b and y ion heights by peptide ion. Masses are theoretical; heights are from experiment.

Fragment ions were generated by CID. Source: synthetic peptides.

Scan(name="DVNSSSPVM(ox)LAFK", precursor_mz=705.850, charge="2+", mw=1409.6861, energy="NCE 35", msms=[(1264.588, 125, "b12"), (1196.598, 94, "y11"), (1117.519, 229, "b11"), (1082.555, 291, "y10"), (1046.482, 177, "b10"), (995.523, 572, "y9"), (933.398, 52, "b9"), (908.491, 999, "y8"), (821.459, 770, "y7"), (786.363, 31, "b8"), (648.337, 21, "y12++"), (625.338, 104, "y5"), (598.803, 728, "y11++"), (590.242, 406, "b6"), (541.781, 10, "y10++"), (503.210, 156, "b5"), (478.302, 94, "y4"), (416.178, 260, "b4"), (365.218, 104, "y3"), (329.146, 156, "b3"), (294.181, 146, "y2"), (215.103, 42, "b2")])

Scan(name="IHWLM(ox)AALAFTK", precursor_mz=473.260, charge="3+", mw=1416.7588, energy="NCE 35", msms=[(839.423, 110, "b7"), (768.386, 90, "b6"), (721.424, 210, "y7"), (697.349, 40, "b5"), (650.387, 140, "y6"), (636.334, 20, "b11++"), (585.810, 20, "b10++"), (584.315, 50, "y10++"), (579.350, 749, "y5"), (550.314, 60, "b4"), (512.276, 140, "b9++"), (491.276, 20, "y9++"), (466.266, 340, "y4"), (437.230, 20, "b3"), (434.733, 70, "y8++"), (420.215, 999, "b7++"), (395.229, 140, "y3"), (384.697, 280, "b6++"), (361.216, 40, "y7++"), (349.178, 260, "b5++"), (325.697, 40, "y6++"), (290.179, 60, "y5++"), (251.150, 10, "b2"), (248.160, 10, "y2")])

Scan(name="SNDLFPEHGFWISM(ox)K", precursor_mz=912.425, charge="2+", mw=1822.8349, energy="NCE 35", msms=[(1677.737, 26, "b14"), (1530.701, 79, "b13"), (1443.669, 237, "b12"), (1394.656, 131, "y11"), (1330.585, 105, "b11"), (1247.588, 920, "y10"), (1144.506, 105, "b10"), (1021.492, 158, "y8"), (940.416, 79, "b8"), (884.433, 999, "y7"), (839.372, 79, "b14++"), (827.412, 105, "y6"), (811.887, 237, "y13++"), (765.854, 105, "b13++"), (754.374, 289, "y12++"), (722.338, 79, "b12++"), (697.832, 263, "y11++"), (680.344, 105, "y5"), (674.314, 131, "b6"), (665.796, 53, "b11++"), (624.298, 131, "y10++"), (577.262, 184, "b5"), (575.771, 26, "y9++"), (511.250, 53, "y8++"), (499.222, 26, "b9++"), (494.264, 79, "y4"), (430.193, 105, "b4"), (381.180, 105, "y3"), (317.109, 131, "b3")])

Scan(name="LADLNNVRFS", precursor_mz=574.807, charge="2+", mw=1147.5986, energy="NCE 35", msms=[(1035.522, 70, "y9"), (964.485, 559, "y8"), (896.495, 430, "b8"), (849.458, 170, "y7"), (740.394, 220, "b7"), (736.374, 729, "y6"), (641.325, 110, "b6"), (622.331, 330, "y5"), (527.282, 150, "b5"), (522.285, 609, "b9++"), (518.265, 120, "y9++"), (508.288, 569, "y4"), (482.746, 300, "y8++"), (448.751, 360, "b8++"), (425.233, 60, "y7++"), (413.239, 170, "b4"), (409.219, 999, "y3"), (368.690, 40, "y6++"), (311.669, 20, "y5++"), (300.155, 350, "b3"), (253.118, 290, "y2"), (185.128, 150, "b2")])

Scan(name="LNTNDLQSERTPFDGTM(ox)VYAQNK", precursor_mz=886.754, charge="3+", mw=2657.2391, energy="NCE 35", msms=[(1516.739, 14, "b13"), (1487.683, 29, "y13"), (1386.636, 101, "y12"), (1289.583, 29, "y11"), (1272.618, 174, "b11"), (1256.574, 116, "b22++"), (1216.063, 550, "y21++"), (1199.553, 87, "b21++"), (1171.570, 72, "b10"), (1165.540, 333, "y20++"), (1142.515, 159, "y10"), (1135.523, 43, "b20++"), (1108.518, 159, "y19++"), (1100.005, 116, "b19++"), (1051.005, 333, "y18++"), (1027.488, 434, "y9"), (1018.473, 116, "b18++"), (1015.469, 29, "b9"), (994.463, 391, "y17++"), (970.466, 72, "y8"), (968.939, 58, "b17++"), (930.433, 507, "y16++"), (869.419, 999, "y7"), (844.897, 58, "b15++"), (822.396, 420, "y14++"), (816.387, 304, "b14++"), (799.394, 275, "b7"), (758.873, 159, "b13++"), (744.345, 116, "y13++"), (722.383, 159, "y6"), (693.822, 362, "y12++"), (685.339, 101, "b12++"), (671.336, 87, "b6"), (645.295, 43, "y11++"), (636.813, 101, "b11++"), (623.315, 232, "y5"), (586.289, 58, "b10++"), (571.761, 58, "y10++"), (558.252, 58, "b5"), (514.247, 29, "y9++"), (485.737, 29, "y8++"), (460.251, 116, "y4"), (443.225, 43, "b4"), (389.214, 29, "y3"), (329.182, 29, "b3"), (261.156, 14, "y2")])

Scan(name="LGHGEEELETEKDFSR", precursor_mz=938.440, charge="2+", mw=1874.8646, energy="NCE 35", msms=[(1701.760, 10, "b15"), (1568.708, 190, "y13"), (1511.686, 60, "y12"), (1467.660, 150, "b13"), (1382.643, 150, "y11"), (1352.633, 40, "b12"), (1253.601, 150, "y10"), (1224.538, 90, "b11"), (1124.558, 230, "y9"), (1095.495, 40, "b10"), (1011.474, 240, "y8"), (994.448, 190, "b9"), (882.432, 410, "y7"), (881.898, 70, "y15++"), (865.405, 200, "b8"), (853.387, 999, "y14++"), (807.868, 20, "b14++"), (784.857, 170, "y13++"), (781.384, 80, "y6"), (756.347, 30, "y12++"), (752.321, 150, "b7"), (734.334, 50, "b13++"), (676.820, 20, "b12++"), (652.341, 230, "y5"), (627.304, 10, "y10++"), (623.278, 90, "b6"), (524.246, 130, "y4"), (494.236, 90, "b5"), (409.219, 250, "y3"), (365.193, 10, "b4"), (308.172, 40, "b3")])

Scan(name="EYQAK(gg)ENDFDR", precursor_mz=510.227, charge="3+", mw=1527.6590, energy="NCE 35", msms=[(863.389, 20, "b6"), (795.327, 110, "y6"), (734.347, 40, "b5"), (700.315, 70, "y10++"), (677.781, 50, "b10++"), (666.284, 480, "y5"), (618.784, 230, "y9++"), (554.755, 999, "y8++"), (552.241, 370, "y4"), (546.733, 320, "b8++"), (519.236, 639, "y7++"), (492.209, 929, "b4"), (489.220, 170, "b7++"), (437.214, 559, "y3"), (432.198, 250, "b6++"), (421.172, 140, "b3"), (398.167, 460, "y6++"), (333.646, 120, "y5++"), (293.113, 30, "b2"), (290.146, 190, "y2"), (276.624, 70, "y4++"), (219.111, 20, "y3++"), (175.119, 120, "y1")])

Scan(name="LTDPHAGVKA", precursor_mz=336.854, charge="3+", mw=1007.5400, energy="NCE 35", msms=[(679.389, 27, "y7"), (582.336, 67, "y6"), (460.253, 27, "b9++"), (448.235, 999, "y9++"), (445.277, 413, "y5"), (427.219, 27, "b4"), (397.711, 586, "y8++"), (374.240, 107, "y4"), (340.198, 320, "y7++"), (330.166, 799, "b3"), (318.161, 27, "b6++"), (317.218, 27, "y3"), (291.672, 466, "y6++"), (282.642, 146, "b5++"), (223.142, 13, "y5++"), (218.150, 67, "y2"), (215.139, 213, "b2"), (187.624, 160, "y4++")])

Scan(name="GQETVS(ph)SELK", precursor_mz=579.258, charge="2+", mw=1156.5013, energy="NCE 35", msms=[(1011.403, 80, "b9"), (972.429, 549, "y8"), (898.319, 50, "b8"), (843.386, 589, "y7"), (769.276, 40, "b7"), (742.338, 200, "y6"), (682.244, 20, "b6"), (643.270, 759, "y5"), (550.747, 999, "y9++"), (515.246, 440, "b5"), (486.718, 110, "y8++"), (476.271, 240, "y4"), (422.197, 20, "y7++"), (416.178, 220, "b4"), (389.239, 60, "y3"), (371.673, 90, "y6++"), (322.139, 30, "y5++"), (315.130, 310, "b3"), (260.197, 130, "y2"), (186.087, 320, "b2")])